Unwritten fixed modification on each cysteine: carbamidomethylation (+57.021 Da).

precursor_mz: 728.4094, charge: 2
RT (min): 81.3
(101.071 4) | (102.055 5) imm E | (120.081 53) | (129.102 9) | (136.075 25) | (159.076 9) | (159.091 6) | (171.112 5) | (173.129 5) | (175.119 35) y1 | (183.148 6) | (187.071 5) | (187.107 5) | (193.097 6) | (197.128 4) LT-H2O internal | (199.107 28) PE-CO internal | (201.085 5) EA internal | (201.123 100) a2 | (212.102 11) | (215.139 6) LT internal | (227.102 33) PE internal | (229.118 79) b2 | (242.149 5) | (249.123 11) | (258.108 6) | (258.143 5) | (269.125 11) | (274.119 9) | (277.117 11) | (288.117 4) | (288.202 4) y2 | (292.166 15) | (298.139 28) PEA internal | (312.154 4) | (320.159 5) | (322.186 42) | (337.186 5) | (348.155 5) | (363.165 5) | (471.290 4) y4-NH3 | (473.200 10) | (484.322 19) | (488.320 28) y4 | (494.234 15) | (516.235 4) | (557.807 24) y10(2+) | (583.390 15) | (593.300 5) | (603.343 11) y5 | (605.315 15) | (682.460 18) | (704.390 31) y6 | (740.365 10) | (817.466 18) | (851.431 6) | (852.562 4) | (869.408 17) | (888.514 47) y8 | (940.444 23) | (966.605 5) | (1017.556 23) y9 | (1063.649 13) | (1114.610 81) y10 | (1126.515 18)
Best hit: DLLPEALTDSLLR, probability 0.99
Modifications: none; Theoretical neutral mass: 1454.7981 Da; Mass error: +4.2 ppm; Explained intensity: 53%; Bonds covered: 9 of 12; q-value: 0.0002; Taxon: Phaeodactylum tricornutum; Order taken from the database: D1-L2, A6-L7, S10-L11

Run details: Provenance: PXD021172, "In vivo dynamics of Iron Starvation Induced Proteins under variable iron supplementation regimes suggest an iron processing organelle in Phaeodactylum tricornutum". Organism: Phaeodactylum tricornutum. Conditions of this sample: material: cells. The proteins had been digested by trypsin. Instrument | Q Exactive Plus.